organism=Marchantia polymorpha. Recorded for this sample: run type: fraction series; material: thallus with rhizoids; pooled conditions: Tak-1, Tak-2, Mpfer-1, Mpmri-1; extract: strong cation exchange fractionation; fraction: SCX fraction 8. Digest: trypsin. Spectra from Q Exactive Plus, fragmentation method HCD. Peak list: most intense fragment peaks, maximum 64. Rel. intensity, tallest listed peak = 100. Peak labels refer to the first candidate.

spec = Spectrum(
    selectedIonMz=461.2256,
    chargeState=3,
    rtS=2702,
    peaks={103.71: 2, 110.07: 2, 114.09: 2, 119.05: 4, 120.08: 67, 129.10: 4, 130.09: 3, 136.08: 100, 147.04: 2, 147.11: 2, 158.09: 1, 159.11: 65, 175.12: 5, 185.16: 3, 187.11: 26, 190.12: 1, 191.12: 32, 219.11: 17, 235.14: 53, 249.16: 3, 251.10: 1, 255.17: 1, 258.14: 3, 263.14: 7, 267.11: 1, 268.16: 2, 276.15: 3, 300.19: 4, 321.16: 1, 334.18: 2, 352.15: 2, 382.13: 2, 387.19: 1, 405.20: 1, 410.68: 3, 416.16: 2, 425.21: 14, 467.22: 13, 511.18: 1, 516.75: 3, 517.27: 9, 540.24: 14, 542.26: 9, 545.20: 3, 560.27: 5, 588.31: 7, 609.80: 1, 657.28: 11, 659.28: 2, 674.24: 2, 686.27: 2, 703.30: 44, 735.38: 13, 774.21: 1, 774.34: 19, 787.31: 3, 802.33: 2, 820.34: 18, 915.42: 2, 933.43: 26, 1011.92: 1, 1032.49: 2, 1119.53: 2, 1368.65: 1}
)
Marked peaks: y1 +K 147.11, y2 +E 276.15, y3 +E 405.20, y4 +H 542.26, y5 +D 657.28, y6 +Y 820.34, y6++ 410.68, y7 +L 933.43, y7++ 467.22, y8 +V 1032.49, y8++ 516.75, y9 +S 1119.53, y9++ 560.27, y10++ +V 609.80, b2 +YV 263.14, y1-H2O 129.10, y1-NH3 130.09, y2-H2O 258.14, y3-H2O 387.19, y6-H2O 802.33, y7-H2O 915.42, a2 235.14, internal VS-CO 159.11, internal VS 187.11, internal HE 267.11, internal SVL 300.19, internal DHE 382.13, internal DHEE 511.18, internal YDHE 545.20, Imm-H 110.07, Imm-Y 136.08
Potential peptides:
* YVSVLYDHEEK | confident, 99%
Modified residues: none; Formula: C63H92N14O21; Mass error: -0.8 ppm; Intensity explained: 57%; Backbone bonds with an ion: 10 of 10
Probable co-eluting peptide: FAYDSYR, 2+, precursor 461.21. Ions: y1 175.12, b2 219.11, y3 425.21, y4 540.24, y5 703.30, y6 774.34